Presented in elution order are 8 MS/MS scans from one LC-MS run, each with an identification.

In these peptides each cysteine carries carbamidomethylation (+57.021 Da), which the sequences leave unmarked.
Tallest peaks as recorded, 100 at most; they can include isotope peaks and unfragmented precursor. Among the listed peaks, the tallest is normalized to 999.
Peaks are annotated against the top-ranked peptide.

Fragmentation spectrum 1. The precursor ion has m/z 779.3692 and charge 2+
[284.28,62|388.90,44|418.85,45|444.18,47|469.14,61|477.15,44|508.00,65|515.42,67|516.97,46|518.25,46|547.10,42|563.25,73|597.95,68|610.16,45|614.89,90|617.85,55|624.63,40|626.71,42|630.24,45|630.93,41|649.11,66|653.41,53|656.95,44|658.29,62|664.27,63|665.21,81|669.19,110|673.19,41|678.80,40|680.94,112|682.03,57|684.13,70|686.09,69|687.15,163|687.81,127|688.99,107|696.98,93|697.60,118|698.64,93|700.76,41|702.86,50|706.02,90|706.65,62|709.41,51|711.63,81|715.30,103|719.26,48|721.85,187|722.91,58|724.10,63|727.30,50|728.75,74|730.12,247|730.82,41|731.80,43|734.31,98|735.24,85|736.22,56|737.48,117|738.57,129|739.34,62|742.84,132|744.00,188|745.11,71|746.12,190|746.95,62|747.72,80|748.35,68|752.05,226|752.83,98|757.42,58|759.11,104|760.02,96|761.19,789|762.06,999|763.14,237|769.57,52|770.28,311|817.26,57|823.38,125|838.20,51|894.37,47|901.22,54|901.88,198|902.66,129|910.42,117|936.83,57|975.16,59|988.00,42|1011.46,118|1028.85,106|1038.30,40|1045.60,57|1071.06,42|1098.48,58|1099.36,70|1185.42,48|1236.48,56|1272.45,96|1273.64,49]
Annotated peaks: 823.38 = y7, 910.42 = y8 +S, 1011.46 = y9 +T, 1098.48 = y10 +S, 1185.42 = y11 +S, 1272.45 = y12 +S, 744.00 = y14 2+ +LT, 630.24 = b7-H2O, 770.28 = precursor-H2O 2+, 1273.64 = y12 iso1
Possible identities:
#1 ALTSSSTSSSEMLEK - 0.90
Precursor error: -0.1 ppm
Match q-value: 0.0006
Stretches of unproven order: L2-T3, S9-K15

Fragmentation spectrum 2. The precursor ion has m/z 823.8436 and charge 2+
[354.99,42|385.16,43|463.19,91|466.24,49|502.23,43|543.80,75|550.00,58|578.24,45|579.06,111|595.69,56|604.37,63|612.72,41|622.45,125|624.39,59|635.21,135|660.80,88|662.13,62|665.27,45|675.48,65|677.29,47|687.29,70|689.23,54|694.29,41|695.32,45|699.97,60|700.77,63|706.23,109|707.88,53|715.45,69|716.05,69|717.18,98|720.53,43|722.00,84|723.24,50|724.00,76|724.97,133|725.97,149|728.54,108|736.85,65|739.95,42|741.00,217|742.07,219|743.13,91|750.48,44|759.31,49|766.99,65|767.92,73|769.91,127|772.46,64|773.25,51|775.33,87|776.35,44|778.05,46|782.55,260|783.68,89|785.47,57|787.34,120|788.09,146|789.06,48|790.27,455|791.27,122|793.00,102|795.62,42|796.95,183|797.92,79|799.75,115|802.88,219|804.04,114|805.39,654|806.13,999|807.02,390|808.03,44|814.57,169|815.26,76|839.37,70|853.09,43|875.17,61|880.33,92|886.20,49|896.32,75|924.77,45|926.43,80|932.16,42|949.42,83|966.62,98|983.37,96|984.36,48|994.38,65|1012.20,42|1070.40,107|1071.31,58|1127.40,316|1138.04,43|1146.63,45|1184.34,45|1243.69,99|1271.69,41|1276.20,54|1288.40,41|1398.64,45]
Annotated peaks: 463.19 = y5, 578.24 = y6 +D, 635.21 = y7 +G, 782.55 = y8 +F, 839.37 = y9 +G, 896.32 = y10 +G, 983.37 = y11 +S, 1070.40 = y12 +S, 1127.40 = y13 +G, 1184.34 = b15, 354.99 = b6-H2O, 502.23 = b7-H2O, 790.27 = b11-H2O, 994.38 = b13-H2O, 783.68 = y8 iso1, 791.27 = b11-H2O iso1, 1071.31 = y12 iso1
Possible identities:
#1 SGGGGGFGSSGGFGDSGSGR - 0.99
Precursor error: +0.6 ppm
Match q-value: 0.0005
Stretches of unproven order: S1-F7, S16-R20

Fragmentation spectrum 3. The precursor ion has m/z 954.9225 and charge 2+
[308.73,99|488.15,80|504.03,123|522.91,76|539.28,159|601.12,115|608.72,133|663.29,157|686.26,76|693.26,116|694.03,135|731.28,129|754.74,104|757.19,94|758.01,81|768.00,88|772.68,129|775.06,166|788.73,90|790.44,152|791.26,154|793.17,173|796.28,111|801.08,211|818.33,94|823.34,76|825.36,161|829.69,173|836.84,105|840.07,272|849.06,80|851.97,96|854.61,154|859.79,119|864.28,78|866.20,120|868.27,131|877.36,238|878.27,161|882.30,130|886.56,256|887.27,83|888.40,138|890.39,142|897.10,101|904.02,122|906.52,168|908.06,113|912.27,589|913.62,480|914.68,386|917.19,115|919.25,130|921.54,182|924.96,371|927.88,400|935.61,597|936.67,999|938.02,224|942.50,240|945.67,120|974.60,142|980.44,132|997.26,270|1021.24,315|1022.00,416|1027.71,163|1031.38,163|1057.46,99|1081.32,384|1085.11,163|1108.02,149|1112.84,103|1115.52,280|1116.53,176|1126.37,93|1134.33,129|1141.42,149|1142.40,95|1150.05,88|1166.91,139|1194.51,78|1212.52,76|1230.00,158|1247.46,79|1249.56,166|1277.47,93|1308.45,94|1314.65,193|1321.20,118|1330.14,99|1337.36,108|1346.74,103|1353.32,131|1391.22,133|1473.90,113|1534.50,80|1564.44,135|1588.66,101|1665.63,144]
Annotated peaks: 686.26 = y6, 912.27 = y8 +PE, 1141.42 = y10 +ND, 1212.52 = y11 +A, 882.30 = b8, 997.26 = b9 +D, 1194.51 = y11-H2O, 864.28 = b8-H2O, 980.44 = b9-NH3, 1142.40 = y10 iso1
Possible identities:
#1 GLFYDTANDPEGGYYAR - 0.90
Precursor error: -1.1 ppm
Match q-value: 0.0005
Stretches of unproven order: G1-T6, P10-E11, G12-R17

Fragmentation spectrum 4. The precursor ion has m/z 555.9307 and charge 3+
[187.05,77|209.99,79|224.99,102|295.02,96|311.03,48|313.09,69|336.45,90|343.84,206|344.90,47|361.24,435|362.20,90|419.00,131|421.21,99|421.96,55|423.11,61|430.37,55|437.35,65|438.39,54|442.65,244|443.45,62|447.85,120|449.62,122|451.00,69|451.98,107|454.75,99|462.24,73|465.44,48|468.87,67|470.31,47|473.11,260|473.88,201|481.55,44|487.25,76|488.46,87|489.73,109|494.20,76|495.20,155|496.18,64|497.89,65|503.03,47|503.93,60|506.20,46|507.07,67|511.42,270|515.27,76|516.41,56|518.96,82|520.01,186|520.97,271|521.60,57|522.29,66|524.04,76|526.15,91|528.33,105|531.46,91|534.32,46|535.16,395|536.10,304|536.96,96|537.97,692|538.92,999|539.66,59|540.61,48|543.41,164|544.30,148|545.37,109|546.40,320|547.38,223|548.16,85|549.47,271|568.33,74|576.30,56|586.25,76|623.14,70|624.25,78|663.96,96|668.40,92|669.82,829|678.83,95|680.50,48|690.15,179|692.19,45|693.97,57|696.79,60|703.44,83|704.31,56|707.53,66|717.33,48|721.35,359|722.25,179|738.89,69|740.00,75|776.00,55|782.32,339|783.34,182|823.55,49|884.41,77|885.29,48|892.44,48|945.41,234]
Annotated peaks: 624.25 = y5, 721.35 = y6 +P, 361.24 = y6 2+, 884.41 = y7 +Y, 442.65 = y7 2+, 311.03 = b2 +FY, 782.32 = b7, 945.41 = b8 +Y, 473.11 = b8 2+, 703.44 = b12 2+, 495.20 = y4 or b4, 722.25 = y6 iso1, 783.34 = b7 iso1, 885.29 = y7 iso1
Possible identities:
#1 FYAISAEYPEFSNK - 0.90
Precursor error: -1.2 ppm
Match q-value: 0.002
Stretches of unproven order: F1-Y2, A3-E7, E10-S12, N13-K14

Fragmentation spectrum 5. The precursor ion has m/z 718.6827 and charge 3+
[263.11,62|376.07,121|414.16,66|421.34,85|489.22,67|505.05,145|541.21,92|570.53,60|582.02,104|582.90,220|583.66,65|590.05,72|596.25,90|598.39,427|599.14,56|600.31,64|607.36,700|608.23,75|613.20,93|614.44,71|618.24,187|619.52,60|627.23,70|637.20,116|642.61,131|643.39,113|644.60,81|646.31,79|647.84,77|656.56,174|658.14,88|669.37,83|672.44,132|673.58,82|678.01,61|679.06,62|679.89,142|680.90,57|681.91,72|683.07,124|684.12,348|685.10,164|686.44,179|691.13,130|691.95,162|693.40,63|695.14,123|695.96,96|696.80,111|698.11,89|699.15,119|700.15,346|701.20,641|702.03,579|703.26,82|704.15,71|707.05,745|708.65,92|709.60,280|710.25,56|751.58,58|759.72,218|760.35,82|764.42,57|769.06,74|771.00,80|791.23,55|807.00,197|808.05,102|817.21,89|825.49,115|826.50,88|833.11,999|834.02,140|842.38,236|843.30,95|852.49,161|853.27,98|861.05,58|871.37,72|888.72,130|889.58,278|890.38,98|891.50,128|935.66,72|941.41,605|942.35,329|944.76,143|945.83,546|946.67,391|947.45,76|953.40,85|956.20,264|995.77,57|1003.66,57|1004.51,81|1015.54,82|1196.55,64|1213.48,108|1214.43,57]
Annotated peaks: 376.07 = y3 +DNK, 505.05 = y4 +E, 618.24 = y5 +L, 852.49 = y7 +SF, 1015.54 = y8 +Y, 1213.48 = y10 +PT, 607.36 = y10 2+, 842.38 = b8, 941.41 = b9 +V, 570.53 = b11 2+ +PT, 1004.51 = b18 2+, 1196.55 = y10-NH3, 598.39 = y10-H2O 2+, 686.44 = b13-H2O 2+, 825.49 = b15 2+ or b8-NH3, 843.30 = b8 iso1, 942.35 = b9 iso1, 1214.43 = y10 iso1
Possible identities:
#1 GPAPYNLEVPTYSFLEDNK - 0.90
Precursor error: -2.5 ppm
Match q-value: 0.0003
Stretches of unproven order: G1-E8, P10-T11, S13-F14, D17-N18

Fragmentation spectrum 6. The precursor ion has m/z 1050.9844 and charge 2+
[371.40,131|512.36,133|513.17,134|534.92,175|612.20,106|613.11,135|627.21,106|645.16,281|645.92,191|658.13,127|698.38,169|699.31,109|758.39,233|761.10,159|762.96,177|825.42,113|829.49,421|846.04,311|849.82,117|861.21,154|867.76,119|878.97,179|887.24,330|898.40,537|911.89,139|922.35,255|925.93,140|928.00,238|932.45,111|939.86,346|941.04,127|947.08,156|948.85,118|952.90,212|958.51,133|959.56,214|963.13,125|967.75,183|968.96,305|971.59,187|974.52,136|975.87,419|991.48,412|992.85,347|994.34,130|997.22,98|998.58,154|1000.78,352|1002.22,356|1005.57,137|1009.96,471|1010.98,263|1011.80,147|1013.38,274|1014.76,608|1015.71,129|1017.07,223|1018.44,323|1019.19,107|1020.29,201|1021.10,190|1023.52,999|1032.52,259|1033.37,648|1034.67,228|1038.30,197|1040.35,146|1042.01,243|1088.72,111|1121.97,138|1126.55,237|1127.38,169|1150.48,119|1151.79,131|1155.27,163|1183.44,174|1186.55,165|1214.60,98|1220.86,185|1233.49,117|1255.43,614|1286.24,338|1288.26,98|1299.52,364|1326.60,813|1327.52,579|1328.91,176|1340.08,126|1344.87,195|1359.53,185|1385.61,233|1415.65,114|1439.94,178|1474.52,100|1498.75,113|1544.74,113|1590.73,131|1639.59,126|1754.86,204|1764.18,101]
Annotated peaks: 512.36 = y4, 698.38 = y6 +GE, 898.40 = y8 +SL, 1013.38 = y9 +D, 1126.55 = y10 +L, 1255.43 = y11 +E, 1326.60 = y12 +A, 1639.59 = y15 +EAI, 1754.86 = y16 +D, 645.16 = b6-NH3, 758.39 = b7-NH3, 1186.55 = b11-NH3, 1385.61 = b13-H2O, 1042.01 = precursor-H2O 2+, 1127.38 = y10 iso1, 1327.52 = y12 iso1
Possible identities:
#1 QAFDEAIAELDSLGEDSYK - 0.99
Precursor error: +0.4 ppm
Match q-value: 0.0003
Stretches of unproven order: Q1-F3, E5-I7, S12-L13, G14-E15, D16-K19

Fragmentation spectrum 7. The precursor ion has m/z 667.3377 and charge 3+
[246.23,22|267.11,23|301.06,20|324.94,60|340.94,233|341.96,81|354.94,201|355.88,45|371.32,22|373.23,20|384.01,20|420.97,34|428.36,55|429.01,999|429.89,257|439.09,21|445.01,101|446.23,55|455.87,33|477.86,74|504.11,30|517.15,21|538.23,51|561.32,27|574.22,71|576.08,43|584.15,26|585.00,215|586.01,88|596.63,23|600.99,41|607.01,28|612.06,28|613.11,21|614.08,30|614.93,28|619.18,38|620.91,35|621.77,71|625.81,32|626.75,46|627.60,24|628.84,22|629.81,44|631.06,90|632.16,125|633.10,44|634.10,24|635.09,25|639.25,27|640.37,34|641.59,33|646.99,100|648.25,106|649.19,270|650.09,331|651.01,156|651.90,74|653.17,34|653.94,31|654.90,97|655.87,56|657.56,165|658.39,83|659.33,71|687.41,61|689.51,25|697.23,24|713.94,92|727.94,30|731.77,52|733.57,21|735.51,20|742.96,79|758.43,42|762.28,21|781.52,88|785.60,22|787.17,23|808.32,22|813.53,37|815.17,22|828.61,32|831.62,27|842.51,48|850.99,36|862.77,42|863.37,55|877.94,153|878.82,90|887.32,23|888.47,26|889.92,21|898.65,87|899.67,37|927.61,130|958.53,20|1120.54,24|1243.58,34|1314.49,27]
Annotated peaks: 246.23 = y2 +VK, 574.22 = y5 +QEA, 687.41 = y6 +I, 758.43 = y7 +A, 958.53 = y9 +AE, 781.52 = y14 2+, 898.65 = y16 2+ +AY, 439.09 = b4, 538.23 = b5 +V, 657.56 = b12 2+, 713.94 = b13 2+ +I, 877.94 = b16 2+ +QEA, 927.61 = b17 2+ +V, 585.00 = y11-H2O 2+, 648.25 = b12-H2O 2+
Possible identities:
#1 GFAYVEFVEAEAIQEAVK - 0.99
Precursor error: -1.3 ppm
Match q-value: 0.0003
Stretches of unproven order: G1-F2, A3-Y4, E6-E9, A10-E11, Q14-A16

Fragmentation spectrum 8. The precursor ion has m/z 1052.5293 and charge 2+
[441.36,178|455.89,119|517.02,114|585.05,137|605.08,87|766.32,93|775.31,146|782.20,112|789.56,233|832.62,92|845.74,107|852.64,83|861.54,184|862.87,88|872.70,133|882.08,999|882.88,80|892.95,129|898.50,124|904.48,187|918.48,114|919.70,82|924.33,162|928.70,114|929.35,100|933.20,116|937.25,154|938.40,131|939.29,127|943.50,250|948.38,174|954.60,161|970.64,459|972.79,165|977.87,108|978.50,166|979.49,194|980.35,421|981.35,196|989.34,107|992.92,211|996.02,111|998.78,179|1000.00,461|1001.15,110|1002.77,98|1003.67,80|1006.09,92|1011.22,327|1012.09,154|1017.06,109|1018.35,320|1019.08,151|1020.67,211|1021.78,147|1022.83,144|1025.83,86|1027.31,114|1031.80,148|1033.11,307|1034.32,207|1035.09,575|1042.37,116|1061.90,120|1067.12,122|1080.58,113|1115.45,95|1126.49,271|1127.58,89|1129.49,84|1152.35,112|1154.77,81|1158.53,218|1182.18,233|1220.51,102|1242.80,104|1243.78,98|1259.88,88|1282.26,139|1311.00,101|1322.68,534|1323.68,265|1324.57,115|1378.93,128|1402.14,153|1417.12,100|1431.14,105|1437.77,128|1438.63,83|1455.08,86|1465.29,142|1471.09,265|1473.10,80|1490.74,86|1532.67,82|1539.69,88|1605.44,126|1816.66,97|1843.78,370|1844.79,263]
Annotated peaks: 979.49 = y9, 1126.49 = y10 +F, 1322.68 = y12 +PV, 1437.77 = y13 +D, 882.08 = y16 2+ +PDL, 782.20 = b7, 978.50 = b9 +PV, 861.54 = b8-H2O, 1127.58 = y10 iso1, 1323.68 = y12 iso1, 1438.63 = y13 iso1
Possible identities:
#1 DILPDLDPVFSDPYSAALR - 0.98
Precursor error: -4.0 ppm
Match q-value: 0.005
Stretches of unproven order: D1-L3, P4-L6, P8-V9, S11-R19

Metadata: The protein sample was treated with trypsin for digestion. Fragmentation = CID. Low-resolution MS/MS; allow 0.5 m/z on fragment masses.